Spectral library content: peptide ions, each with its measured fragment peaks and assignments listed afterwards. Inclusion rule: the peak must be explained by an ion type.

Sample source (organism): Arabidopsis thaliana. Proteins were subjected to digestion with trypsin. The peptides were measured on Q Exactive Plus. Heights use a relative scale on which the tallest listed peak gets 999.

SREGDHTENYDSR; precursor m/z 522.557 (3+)
110.072	321	imm H
175.120	70	y1
227.114	66	b2-NH3
262.151	999	y2
327.652	204	y5^2
341.649	284	b6^2
383.169	126	b7-H2O^2
456.691	65	b8^2
504.714	77	b9-H2O^2
540.240	109	y4
545.234	464	b5
643.757	110	b11-H2O^2
644.255	125	b11-NH3^2
652.766	104	b11^2
654.287	390	y5
682.294	100	b6
783.332	338	b7
884.370	162	y7
Confidence: 0.99

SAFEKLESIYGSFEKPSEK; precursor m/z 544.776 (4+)
159.076	557	b2
173.129	341	int. SI-CO
201.125	275	int. SI
249.123	270	int. FE-CO
258.145	193	y2-H2O
277.119	206	int. FE
308.126	138	int. YGS
371.230	149	int. EKL
442.228	145	y4-H2O
460.239	999	y4
476.242	231	y8^2
504.753	279	y9^2
586.287	445	y10^2
588.334	276	y5
658.356	137	b6-H2O
717.380	257	y6
805.401	126	b7
864.449	240	y7
871.452	140	y15^2
951.474	144	y8
952.483	145	y8 iso1
1008.501	619	y9
1171.550	296	y10
Confidence: 0.99

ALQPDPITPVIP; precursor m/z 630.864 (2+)
101.071	279	imm Q
116.071	999	y1
157.133	83	a2
185.129	144	b2
229.154	115	y2
294.181	47	int. PIT-H2O
310.212	60	y3-H2O
312.191	74	int. PIT
313.186	99	b3
423.222	131	int. PDPI
508.311	70	y5-H2O
524.273	113	int. PDPIT
735.404	56	b7
818.436	85	b8-H2O
836.444	77	b8
1032.555	68	b10
Confidence: 0.99

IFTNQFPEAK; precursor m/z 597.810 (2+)
84.045	83	imm E-H2O
84.081	98	imm K-NH3
86.097	999	imm L/I
101.072	127	imm Q
120.081	608	imm F
129.103	175	y1-H2O
147.113	98	y1
200.140	73	y2-H2O
218.150	178	y2
227.103	69	int. PE
233.165	598	a2
261.160	197	b2
344.157	85	int. TNQ
426.236	76	y4-H2O
444.246	542	y4
591.318	202	y5
833.417	174	y7
934.465	415	y8
1081.543	99	y9
Confidence: 0.99

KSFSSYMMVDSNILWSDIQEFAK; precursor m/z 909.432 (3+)
200.139	54	y2-H2O
201.124	50	y2-NH3
202.082	63	int. SN
203.067	50	int. DS
215.103	58	int. VD
218.150	112	y2
258.108	55	int. QE
272.177	54	int. LW-CO
300.172	68	int. LW
317.109	93	int. DSN
346.143	48	int. MVD
365.219	156	y3
430.194	56	int. DSNI
494.261	195	y4
588.758	47	b10^2
605.294	74	y5-NH3
622.320	173	y5
700.331	97	b6
735.405	197	y6
745.835	128	b13^2
831.370	274	b7
850.431	279	y7
937.463	830	y8
962.411	306	b8
1061.481	316	b9
1105.537	55	y9-H2O
1123.544	999	y9
1176.505	140	b10
1236.627	636	y10
1245.526	84	b11-H2O
1263.542	81	b11
1349.701	48	y11
1359.576	71	b12-H2O
1360.568	79	b12-NH3
1377.585	423	b12
1490.672	156	b13
Confidence: 0.99

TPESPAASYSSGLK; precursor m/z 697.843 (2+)
102.055	200	imm E
129.102	308	y1-H2O
136.076	202	imm Y
147.113	190	y1
171.112	368	a2
199.108	543	b2
227.103	282	int. PE
310.138	100	b3-H2O
314.134	197	int. PES
328.150	246	b3
397.171	116	b4-H2O
415.183	309	b4
490.757	109	y10^2
491.276	141	y5
647.318	208	y13^2
654.342	94	y6
741.372	173	y7
812.410	226	y8
883.447	147	y9
980.502	999	y10
1067.537	495	y11
1196.561	213	y12
Confidence: 0.99